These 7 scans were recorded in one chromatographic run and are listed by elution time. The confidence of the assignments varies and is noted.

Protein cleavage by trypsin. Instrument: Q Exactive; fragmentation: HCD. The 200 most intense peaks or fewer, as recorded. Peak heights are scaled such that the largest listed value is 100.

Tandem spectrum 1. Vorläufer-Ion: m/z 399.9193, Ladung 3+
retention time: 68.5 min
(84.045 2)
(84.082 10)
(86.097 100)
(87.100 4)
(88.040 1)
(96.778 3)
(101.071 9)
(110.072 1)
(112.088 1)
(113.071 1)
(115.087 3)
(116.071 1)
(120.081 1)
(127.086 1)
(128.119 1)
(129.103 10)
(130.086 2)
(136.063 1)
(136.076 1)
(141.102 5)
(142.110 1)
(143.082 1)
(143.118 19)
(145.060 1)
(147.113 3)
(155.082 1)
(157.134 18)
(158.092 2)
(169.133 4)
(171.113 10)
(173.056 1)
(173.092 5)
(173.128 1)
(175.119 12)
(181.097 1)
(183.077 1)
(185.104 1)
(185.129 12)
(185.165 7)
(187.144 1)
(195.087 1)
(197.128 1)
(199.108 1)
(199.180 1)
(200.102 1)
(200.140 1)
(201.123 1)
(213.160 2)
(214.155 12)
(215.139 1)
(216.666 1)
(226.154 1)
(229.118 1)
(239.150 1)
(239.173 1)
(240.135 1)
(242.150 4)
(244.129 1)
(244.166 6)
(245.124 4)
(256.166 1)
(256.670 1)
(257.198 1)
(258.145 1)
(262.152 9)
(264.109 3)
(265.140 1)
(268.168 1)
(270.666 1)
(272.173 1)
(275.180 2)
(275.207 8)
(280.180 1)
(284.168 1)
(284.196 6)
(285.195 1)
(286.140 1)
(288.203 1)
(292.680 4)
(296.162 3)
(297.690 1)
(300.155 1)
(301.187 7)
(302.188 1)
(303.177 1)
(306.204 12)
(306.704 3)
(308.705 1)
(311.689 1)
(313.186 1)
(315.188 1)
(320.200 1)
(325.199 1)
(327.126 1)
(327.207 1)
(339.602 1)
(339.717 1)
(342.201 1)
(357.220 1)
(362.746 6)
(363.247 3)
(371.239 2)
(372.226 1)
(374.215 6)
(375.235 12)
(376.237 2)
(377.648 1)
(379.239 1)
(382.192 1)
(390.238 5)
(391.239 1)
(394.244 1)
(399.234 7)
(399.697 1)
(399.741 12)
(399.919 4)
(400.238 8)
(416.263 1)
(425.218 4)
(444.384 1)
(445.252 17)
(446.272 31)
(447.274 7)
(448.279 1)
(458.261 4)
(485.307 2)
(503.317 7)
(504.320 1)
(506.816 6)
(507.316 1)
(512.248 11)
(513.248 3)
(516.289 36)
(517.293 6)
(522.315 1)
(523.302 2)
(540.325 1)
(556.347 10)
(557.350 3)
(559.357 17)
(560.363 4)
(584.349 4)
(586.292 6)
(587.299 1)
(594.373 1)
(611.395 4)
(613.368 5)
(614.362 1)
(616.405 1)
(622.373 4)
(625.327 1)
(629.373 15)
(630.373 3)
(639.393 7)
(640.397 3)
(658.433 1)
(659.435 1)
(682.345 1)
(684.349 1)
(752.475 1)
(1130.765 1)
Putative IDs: {"(cam)-KRPTVLALSR": "60%", "K(cam)RPTVLALSR": "20%"}
The fragments leave the site open.
Peak identities (first sequence):
86.10 immonium L/I
446.27 y4
559.36 y5
175.12 y1
375.24 y3
84.08 immonium K-NH3
262.15 y2
503.32 b9-H2O++
639.39 b5
447.27 y4 iso1
284.20 VLA internal
506.82 y9++
560.36 y5 iso1
622.37 b5-NH3
87.10 immonium L/I iso1
245.12 y2-NH3
611.40 a5
399.92 prec+++
640.40 b5 iso1
371.24 y7-H2O++
158.09 y1-NH3
376.24 y3 iso1
523.30 b4-NH3
522.32 b4-H2O
752.48 b6
507.32 y9++ iso1
112.09 immonium R-NH3
320.20 b5++
540.33 b4
311.69 b5-NH3++
357.22 y3-H2O
394.24 prec-NH3+++
325.20 b2-NH3
448.28 y4 iso2
280.18 y5++
270.67 b4++

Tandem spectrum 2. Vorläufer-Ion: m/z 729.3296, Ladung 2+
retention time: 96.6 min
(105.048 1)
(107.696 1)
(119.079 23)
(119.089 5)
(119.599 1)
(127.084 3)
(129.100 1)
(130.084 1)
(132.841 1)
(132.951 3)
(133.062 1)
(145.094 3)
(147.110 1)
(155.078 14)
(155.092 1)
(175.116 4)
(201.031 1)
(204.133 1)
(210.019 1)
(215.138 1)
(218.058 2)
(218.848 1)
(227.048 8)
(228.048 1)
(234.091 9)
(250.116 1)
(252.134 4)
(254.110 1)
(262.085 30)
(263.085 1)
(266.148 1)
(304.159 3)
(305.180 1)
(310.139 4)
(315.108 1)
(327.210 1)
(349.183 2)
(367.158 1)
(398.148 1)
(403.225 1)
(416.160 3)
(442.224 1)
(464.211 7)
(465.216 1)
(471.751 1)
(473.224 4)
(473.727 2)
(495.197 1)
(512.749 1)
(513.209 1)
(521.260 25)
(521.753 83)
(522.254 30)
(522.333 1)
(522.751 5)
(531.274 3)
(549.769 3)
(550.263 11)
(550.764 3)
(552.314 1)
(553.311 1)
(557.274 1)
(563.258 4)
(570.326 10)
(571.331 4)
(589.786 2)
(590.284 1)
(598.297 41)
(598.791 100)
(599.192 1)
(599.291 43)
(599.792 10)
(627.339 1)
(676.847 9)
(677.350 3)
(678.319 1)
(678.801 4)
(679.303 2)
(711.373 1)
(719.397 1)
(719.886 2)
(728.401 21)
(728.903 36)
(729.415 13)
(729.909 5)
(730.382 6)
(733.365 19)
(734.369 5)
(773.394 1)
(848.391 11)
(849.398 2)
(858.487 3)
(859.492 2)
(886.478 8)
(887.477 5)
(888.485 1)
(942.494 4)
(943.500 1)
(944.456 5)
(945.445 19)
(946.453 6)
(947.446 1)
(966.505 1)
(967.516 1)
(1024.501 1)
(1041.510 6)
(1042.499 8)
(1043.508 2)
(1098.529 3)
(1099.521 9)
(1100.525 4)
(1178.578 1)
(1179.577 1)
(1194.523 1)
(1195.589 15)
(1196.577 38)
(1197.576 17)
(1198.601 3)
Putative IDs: {"TC(cam)PGPPN(deam)GIC(cam)VER": "99%"}
Elemental formula: C59H96N18O21S2
Bonds covered: 11 of 12
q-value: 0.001
Residues whose order the peaks leave open: G8-I9
Peak identities:
598.79 y11++
521.75 y9++
599.29 y11++ iso1
1196.58 y11
262.09 b2
522.25 y9++ iso1
945.45 y8
733.37 y6
1197.58 y11 iso1
848.39 y7
550.26 y10++
599.79 y11++ iso2
1099.52 y10
234.09 a2
1042.50 y9
464.21 PGPPN(deam) internal
946.45 y8 iso1
522.75 y9++ iso2
734.37 y6 iso1
175.12 y1
310.14 PPN(deam) internal
473.22 y8++
1100.53 y10 iso1
678.80 y12++
563.26 y4
252.13 PGP internal
416.16 b4
550.76 y10++ iso1
304.16 y2
1043.51 y9 iso1
589.79 y11-H2O++
473.73 y8++ iso1
849.40 y7 iso1
679.30 y12++ iso1
398.15 b4-H2O
512.75 y9-H2O++
367.16 GPPN(deam) internal
495.20 b5-H2O
590.28 y11-H2O++ iso1
465.22 PGPPN(deam) internal iso1
403.23 y3
513.21 b5

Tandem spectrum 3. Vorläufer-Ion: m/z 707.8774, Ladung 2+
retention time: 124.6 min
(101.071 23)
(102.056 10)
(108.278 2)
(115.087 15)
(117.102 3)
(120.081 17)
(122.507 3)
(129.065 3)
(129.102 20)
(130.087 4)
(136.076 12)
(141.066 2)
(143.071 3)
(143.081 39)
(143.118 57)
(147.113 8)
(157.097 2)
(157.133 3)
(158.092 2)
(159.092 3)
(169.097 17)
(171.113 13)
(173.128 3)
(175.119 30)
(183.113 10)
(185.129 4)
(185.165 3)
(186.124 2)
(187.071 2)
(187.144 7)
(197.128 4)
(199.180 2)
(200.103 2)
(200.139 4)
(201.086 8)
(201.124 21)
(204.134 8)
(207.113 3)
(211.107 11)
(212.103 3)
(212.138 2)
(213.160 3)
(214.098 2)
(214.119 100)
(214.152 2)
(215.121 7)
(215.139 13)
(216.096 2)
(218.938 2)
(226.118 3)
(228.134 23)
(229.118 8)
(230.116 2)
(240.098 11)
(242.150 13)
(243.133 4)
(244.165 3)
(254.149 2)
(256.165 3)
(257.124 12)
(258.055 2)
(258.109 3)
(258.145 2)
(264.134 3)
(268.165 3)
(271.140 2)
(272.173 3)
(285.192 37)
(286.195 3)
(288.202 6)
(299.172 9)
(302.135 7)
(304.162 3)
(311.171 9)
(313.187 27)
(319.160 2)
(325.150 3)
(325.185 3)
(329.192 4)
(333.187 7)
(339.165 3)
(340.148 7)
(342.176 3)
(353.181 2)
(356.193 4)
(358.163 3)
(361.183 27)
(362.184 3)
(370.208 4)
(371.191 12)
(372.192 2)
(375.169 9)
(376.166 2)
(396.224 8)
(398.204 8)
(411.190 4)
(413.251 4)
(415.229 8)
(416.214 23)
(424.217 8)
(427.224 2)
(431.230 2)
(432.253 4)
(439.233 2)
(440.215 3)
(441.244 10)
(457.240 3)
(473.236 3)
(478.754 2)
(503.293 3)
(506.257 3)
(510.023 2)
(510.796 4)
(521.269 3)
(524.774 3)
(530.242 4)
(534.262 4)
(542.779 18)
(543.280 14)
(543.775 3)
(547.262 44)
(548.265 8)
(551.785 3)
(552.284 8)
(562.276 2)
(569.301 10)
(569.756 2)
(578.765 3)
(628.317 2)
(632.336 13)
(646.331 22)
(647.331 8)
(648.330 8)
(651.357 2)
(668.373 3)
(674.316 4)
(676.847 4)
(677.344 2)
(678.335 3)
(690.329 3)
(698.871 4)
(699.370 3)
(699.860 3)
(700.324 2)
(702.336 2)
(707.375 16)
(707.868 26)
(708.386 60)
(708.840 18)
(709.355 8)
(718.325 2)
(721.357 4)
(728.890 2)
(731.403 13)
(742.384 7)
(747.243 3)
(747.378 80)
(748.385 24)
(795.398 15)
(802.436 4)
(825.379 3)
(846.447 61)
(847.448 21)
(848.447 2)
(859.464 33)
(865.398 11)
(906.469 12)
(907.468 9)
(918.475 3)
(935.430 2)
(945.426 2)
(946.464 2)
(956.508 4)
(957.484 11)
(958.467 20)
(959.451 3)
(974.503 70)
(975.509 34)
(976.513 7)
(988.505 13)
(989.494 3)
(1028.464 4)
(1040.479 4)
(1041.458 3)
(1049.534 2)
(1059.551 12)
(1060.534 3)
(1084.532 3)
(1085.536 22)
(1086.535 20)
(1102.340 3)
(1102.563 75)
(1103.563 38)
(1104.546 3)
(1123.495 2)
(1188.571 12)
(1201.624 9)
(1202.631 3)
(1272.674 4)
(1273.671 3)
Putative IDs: unassigned

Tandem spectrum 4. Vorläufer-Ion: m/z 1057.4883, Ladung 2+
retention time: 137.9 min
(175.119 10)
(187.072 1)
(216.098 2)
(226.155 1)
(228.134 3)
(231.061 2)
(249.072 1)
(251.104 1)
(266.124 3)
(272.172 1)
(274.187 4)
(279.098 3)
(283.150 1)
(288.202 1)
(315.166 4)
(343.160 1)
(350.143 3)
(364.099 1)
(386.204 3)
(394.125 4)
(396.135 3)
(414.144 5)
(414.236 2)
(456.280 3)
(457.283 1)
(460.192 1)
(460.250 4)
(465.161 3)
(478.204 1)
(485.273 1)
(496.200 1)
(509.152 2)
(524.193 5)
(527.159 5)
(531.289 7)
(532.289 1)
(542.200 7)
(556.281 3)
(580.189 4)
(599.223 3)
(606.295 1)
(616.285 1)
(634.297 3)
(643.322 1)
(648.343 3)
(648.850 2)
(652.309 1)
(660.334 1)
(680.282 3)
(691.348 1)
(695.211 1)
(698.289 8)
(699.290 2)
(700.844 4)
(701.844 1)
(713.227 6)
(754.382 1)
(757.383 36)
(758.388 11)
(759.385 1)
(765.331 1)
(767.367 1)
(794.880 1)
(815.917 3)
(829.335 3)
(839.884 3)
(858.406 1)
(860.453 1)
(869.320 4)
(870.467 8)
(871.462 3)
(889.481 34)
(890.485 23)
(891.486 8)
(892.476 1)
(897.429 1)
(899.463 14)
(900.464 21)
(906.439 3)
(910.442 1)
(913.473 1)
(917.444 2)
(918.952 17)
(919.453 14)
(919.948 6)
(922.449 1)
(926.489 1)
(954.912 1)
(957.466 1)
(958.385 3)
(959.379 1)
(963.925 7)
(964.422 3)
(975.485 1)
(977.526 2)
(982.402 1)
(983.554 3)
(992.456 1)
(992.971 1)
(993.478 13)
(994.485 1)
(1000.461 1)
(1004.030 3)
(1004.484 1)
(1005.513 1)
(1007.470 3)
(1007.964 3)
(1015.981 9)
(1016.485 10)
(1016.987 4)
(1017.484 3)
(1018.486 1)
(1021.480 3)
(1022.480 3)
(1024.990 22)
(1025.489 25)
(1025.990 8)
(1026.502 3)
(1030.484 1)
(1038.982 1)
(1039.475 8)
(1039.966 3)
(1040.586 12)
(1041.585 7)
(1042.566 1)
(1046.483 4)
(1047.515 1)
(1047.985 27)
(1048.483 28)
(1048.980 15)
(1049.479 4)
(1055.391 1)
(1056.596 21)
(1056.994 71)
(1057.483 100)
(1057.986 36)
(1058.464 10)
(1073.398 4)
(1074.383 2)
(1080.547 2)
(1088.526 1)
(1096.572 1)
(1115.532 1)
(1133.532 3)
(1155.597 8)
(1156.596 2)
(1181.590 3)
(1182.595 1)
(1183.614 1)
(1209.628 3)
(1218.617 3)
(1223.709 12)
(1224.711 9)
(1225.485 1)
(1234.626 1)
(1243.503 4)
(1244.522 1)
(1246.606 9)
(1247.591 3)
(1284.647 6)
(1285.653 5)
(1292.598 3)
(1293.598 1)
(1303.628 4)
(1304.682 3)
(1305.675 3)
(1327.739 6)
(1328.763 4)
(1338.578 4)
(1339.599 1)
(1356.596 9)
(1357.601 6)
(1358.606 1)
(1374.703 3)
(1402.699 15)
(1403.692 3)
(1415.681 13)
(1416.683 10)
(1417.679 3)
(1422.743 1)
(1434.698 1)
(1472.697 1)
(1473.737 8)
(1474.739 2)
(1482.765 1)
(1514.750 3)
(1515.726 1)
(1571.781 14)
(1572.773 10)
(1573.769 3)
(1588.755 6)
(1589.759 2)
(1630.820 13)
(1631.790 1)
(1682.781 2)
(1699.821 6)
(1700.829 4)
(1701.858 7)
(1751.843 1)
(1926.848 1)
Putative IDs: {"EM(ox)HQGVMEDGLLPEAGEVR selected as M+1": "99%"}
Elemental formula: C87H141N25O32S2
Bonds covered: 17 of 18
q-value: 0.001
Residues whose order the peaks leave open: G16-E17
Peak identities:
1056.99 prec++
757.38 y7
1048.48 prec-H2O++ iso1
1047.99 prec-H2O++
1025.49 prec-CH4SO++ iso1
1024.99 prec-CH4SO++
918.95 y17++
1048.98 prec-H2O++ iso2
1571.78 y15
919.45 y17++ iso1
1415.68 y13
1040.59 y10
758.39 y7 iso1
1416.68 y13 iso1
175.12 y1
1572.77 y15 iso1
1356.60 b12
1155.60 y11
698.29 b6
1025.99 prec-CH4SO++ iso2
870.47 y8
542.20 b4
1041.59 y10 iso1
531.29 y5
1284.65 y12
919.95 y17++ iso2
1357.60 b12 iso1
1699.82 y16
414.14 b3
524.19 b4-H2O
1285.65 y12 iso1
274.19 y2
1338.58 b12-H2O
1073.40 b9
1049.48 prec-H2O++ iso3
1243.50 b11
460.25 y4
1700.83 y16 iso1
634.30 b6-CH4SO
680.28 b6-H2O
350.14 b3-CH4SO
1573.77 y15 iso2
266.12 HQ internal
386.20 y3-NH3
1417.68 y13 iso2
599.22 b5
1514.75 y14
829.34 b7
1292.60 b12-CH4SO
983.55 y9
396.14 b3-H2O
958.39 b8
1156.60 y11 iso1
699.29 b6 iso1
1682.78 y16-NH3
1293.60 b12-CH4SO iso1
1358.61 b12 iso2
765.33 b7-CH4SO
532.29 y5 iso1
1225.49 b11-H2O
759.39 y7 iso2
478.20 b4-CH4SO
910.44 y17-NH3++
660.33 y6
992.46 y18++
1055.39 b9-H2O
187.07 GE internal

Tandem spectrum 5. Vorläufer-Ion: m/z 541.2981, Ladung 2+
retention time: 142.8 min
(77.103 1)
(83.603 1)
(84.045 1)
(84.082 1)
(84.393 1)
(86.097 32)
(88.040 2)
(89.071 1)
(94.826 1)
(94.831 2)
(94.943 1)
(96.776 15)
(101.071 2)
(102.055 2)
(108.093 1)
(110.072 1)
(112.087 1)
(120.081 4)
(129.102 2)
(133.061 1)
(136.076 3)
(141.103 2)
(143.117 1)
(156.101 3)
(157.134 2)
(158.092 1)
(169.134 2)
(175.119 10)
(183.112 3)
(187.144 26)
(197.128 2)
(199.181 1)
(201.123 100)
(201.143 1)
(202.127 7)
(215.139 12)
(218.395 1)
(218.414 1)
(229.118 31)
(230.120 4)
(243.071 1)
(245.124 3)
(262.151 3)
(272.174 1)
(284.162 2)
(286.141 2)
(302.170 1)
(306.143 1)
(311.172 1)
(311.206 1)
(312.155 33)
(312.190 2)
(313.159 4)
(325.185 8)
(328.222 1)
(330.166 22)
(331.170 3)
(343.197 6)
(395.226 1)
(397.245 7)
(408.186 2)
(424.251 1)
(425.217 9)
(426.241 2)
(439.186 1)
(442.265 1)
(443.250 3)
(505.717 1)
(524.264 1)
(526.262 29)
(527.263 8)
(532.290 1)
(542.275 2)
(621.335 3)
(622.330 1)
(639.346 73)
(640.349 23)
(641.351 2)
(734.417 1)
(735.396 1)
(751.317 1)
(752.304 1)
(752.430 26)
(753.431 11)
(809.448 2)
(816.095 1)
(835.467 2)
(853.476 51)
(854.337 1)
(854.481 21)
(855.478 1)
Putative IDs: no reliable match

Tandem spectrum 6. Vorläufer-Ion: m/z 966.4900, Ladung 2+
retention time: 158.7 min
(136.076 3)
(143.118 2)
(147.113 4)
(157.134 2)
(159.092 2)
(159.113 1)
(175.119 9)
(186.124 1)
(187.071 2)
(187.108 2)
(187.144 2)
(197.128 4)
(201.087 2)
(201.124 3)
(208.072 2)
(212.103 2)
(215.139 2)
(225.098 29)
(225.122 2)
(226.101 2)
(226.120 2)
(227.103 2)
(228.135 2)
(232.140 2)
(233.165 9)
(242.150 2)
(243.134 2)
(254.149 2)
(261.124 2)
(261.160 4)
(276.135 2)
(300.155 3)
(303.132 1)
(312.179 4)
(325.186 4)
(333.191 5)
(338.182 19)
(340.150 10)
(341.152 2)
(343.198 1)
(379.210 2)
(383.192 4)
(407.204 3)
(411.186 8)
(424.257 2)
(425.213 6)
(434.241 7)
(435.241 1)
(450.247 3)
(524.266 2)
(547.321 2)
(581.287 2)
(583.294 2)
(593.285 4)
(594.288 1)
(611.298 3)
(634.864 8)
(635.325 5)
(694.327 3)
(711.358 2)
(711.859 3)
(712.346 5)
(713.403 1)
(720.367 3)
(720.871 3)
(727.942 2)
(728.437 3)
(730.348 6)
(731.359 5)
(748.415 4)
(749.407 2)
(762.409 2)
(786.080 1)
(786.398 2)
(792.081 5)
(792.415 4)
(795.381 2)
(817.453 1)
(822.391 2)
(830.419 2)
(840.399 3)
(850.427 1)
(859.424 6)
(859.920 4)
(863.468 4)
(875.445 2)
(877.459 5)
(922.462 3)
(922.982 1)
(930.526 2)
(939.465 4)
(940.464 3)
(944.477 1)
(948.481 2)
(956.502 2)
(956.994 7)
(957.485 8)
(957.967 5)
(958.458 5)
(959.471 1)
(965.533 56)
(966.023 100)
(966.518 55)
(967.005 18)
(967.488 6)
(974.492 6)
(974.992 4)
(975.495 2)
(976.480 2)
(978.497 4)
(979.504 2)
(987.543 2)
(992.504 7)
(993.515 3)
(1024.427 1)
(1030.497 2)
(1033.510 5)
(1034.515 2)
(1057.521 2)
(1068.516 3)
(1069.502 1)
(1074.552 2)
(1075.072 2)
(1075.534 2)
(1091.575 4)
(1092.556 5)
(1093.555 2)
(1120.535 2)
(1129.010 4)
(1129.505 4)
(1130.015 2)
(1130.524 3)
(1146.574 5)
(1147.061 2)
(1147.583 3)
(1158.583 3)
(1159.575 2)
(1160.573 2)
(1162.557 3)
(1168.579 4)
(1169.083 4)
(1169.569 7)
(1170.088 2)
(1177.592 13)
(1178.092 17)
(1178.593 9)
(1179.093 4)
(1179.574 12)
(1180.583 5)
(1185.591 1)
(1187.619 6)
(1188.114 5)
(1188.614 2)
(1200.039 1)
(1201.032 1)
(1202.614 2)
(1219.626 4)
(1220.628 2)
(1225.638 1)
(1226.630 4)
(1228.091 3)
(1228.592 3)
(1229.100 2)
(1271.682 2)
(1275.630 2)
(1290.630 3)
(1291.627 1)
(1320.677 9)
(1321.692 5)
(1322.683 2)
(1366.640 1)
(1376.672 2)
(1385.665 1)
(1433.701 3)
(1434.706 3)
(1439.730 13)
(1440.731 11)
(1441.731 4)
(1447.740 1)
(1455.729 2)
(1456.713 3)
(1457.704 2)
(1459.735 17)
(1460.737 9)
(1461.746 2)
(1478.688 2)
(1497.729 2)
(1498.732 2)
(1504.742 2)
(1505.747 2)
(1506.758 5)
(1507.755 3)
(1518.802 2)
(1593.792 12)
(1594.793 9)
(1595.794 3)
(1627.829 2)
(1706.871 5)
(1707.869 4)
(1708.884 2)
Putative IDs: {"SHISWTQVETGSAITWK selected as M+1": "99%"}
Elemental formula: C87H131N23O27
Bonds covered: 14 of 16
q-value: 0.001
Residues whose order the peaks leave open: G11-A13
Peak identities:
225.10 b2
338.18 b3
1593.79 y14
1320.68 y12
1594.79 y14 iso1
434.24 y3
992.50 y9
1169.57 b10
956.99 prec-H2O++
425.21 b4
974.49 y9-H2O
1321.69 y12 iso1
333.19 y2
712.35 b6
1506.76 y13
1706.87 y15
593.29 b5-H2O
939.47 b8
1219.63 y11
863.47 y8
1091.58 y10
1707.87 y15 iso1
147.11 y1
1507.76 y13 iso1
993.52 y9 iso1
1068.52 b9
694.33 b6-H2O
1595.79 y14 iso2
840.40 b7
407.20 b4-H2O
940.46 b8 iso1
922.46 y16++
611.30 b5
1497.73 b14
762.41 y7
1220.63 y11 iso1
1074.55 y10-NH3
1202.61 y11-NH3
975.50 y9-H2O iso1
583.29 a5
159.09 immonium W
1498.73 b14 iso1
822.39 b7-H2O
547.32 y4
1708.88 y15 iso2
226.10 b2 iso1
435.24 y3 iso1
1366.64 b13-H2O
594.29 b5-H2O iso1

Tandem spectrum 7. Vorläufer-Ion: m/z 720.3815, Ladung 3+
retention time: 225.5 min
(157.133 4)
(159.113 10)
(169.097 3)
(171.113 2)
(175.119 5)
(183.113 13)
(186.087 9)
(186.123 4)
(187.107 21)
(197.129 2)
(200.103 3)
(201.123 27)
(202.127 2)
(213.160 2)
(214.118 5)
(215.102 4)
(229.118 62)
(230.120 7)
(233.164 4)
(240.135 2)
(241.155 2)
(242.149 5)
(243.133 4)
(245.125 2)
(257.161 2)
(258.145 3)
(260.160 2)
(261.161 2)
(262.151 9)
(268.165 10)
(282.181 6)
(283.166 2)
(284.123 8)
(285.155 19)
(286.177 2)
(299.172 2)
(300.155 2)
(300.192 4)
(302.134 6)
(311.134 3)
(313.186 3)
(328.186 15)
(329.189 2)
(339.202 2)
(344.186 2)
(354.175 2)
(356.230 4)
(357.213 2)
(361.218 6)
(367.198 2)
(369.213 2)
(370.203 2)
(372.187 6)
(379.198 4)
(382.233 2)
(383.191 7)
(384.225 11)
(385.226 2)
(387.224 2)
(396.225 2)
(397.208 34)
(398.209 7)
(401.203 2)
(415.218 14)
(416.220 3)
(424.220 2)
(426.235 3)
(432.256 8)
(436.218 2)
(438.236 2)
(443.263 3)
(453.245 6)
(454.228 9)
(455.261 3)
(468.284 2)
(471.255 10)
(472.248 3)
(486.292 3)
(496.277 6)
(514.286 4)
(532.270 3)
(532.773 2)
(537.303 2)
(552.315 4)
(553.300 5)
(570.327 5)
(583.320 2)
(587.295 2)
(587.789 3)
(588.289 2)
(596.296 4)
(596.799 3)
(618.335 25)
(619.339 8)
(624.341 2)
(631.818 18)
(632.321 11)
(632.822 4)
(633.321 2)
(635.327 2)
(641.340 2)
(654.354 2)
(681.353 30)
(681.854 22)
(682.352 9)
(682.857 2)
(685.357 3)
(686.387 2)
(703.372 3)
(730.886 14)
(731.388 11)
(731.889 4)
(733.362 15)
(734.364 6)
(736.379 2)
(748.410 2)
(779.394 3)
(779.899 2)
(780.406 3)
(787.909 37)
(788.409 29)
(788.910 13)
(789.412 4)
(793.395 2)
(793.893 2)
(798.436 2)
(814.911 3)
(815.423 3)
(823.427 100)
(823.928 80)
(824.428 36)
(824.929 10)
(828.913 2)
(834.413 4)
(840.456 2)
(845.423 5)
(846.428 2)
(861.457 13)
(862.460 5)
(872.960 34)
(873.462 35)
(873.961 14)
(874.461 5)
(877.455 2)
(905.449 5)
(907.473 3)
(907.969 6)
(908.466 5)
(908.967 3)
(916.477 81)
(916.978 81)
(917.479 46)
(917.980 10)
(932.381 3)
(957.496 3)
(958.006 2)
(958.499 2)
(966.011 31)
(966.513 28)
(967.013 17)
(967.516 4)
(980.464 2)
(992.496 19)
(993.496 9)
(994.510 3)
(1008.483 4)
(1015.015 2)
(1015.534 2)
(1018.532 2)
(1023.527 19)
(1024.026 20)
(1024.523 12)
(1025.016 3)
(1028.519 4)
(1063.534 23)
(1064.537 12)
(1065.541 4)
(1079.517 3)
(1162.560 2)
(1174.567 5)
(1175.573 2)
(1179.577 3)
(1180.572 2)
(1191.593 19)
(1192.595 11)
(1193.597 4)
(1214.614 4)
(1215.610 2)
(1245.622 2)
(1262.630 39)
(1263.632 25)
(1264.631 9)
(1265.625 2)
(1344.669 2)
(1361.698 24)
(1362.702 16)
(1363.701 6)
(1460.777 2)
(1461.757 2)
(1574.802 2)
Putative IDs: {"LDVSVANVVAQAMKE(me)WATGR": "80%"}
Peak identities:
823.43 y15++
916.98 y17++ iso1
916.48 y17++
823.93 y15++ iso1
229.12 b2
917.48 y17++ iso2
1262.63 y11
787.91 y14++
824.43 y15++ iso2
873.46 y16++ iso1
872.96 y16++
397.21 b4-H2O
966.01 y18++
681.35 y12++
788.41 y14++ iso1
966.51 y18++ iso1
201.12 a2
1263.63 y11 iso1
1361.70 y12
1063.53 y9
681.85 y12++ iso1
187.11 VS internal
1024.03 y19++ iso1
1023.53 y19++
1191.59 y10
992.50 y8
285.16 VAN internal
631.82 y11++
967.01 y18++ iso2
1362.70 y12 iso1
733.36 y6
328.19 b3
873.96 y16++ iso2
730.89 y13++
415.22 b4
788.91 y14++ iso2
861.46 y7
1024.52 y19++ iso2
1064.54 y9 iso1
1192.60 y10 iso1
384.23 VANV internal
731.39 y13++ iso1
632.32 y11++ iso1
917.98 y17++ iso3
824.93 y15++ iso3
159.11 VS-CO internal
268.17 VSV-H2O internal
682.35 y12++ iso2
186.09 AN internal
1264.63 y11 iso2
993.50 y8 iso1
284.12 DVS-H2O internal
398.21 b4-H2O iso1
230.12 b2 iso1
496.28 b5-H2O
302.13 DVS internal
1363.70 y12 iso2
907.97 y17-NH3++
734.36 y6 iso1
372.19 SVAN internal
874.46 y16++ iso3
214.12 NV internal
908.47 y17-NH3++ iso1
175.12 y1
862.46 y7 iso1
1174.57 y10-NH3
731.89 y13++ iso2
967.52 y18++ iso3
596.30 y10++
186.12 NV-CO internal
300.19 a3
632.82 y11++ iso2
789.41 y14++ iso3
215.10 DV internal
1065.54 y9 iso2
514.29 b5
1193.60 y10 iso2
779.39 y14-NH3++
814.91 y15-NH3++
169.10 VS-H2O internal
1025.02 y19++ iso3
258.15 SVA internal
596.80 y10++ iso1
957.50 y18-NH3++
907.47 y17-H2O++
313.19 NVV internal
908.97 y17-NH3++ iso2
532.27 y9++
416.22 b4 iso1
486.29 a5
587.79 y10-NH3++
200.10 AQ internal
780.41 y14-NH3++ iso2
1460.78 y13
171.11 VA internal
958.50 y18-NH3++ iso2
357.21 VSVA internal
1574.80 y14
299.17 VAQ internal
240.14 SVA-H2O internal
401.20 DVSV internal
588.29 y10-NH3++ iso1
587.30 y10-H2O++
202.13 a2 iso1
682.86 y12++ iso3
387.22 a4
798.44 b8
1015.02 y19-NH3++
1265.63 y11 iso3
958.01 y18-NH3++ iso1
286.18 VSV internal
633.32 y11++ iso3
329.19 b3 iso1
779.90 y14-NH3++ iso1
1175.57 y10-NH3 iso1
532.77 y9++ iso1
385.23 VANV internal iso1
1344.67 y12-NH3